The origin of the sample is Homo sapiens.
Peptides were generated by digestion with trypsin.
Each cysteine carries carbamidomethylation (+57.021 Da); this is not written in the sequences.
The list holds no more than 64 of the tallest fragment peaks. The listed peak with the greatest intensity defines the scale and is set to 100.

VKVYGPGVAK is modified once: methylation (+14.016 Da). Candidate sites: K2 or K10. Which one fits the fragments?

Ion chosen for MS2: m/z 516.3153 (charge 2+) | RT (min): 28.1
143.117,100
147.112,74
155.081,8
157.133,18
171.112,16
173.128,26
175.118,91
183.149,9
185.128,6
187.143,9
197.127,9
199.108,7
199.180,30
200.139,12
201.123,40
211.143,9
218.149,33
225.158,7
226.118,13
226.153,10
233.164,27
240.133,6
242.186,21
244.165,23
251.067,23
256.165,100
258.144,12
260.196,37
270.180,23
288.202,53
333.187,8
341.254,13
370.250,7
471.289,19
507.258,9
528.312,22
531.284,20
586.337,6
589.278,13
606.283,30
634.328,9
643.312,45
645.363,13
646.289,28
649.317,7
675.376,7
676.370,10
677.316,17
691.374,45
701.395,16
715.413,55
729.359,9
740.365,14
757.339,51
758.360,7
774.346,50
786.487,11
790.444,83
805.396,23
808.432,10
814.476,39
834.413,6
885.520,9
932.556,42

Localized to K2: VK(me)VYGPGVAK. What is seen for y_1 at 147.112, b_7 at 715.413 and y_8 at 790.444 fits K2 and does not fit K10.

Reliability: strong
Annotation: 790.444 (y_8) | 147.112 (y_1) | 715.413 (b_7) | 691.374 (y_7) | 932.556 (y_9) | 201.123 (y_2-NH3) | 814.476 (b_8) | 218.149 (y_2) | 528.312 (y_6) | 242.186 (b_2) | 471.289 (y_5) | 341.254 (b_3) | 200.139 (y_2-H2O) | 786.487 (a_8) | 885.520 (b_9) | 225.158 (b_2-NH3)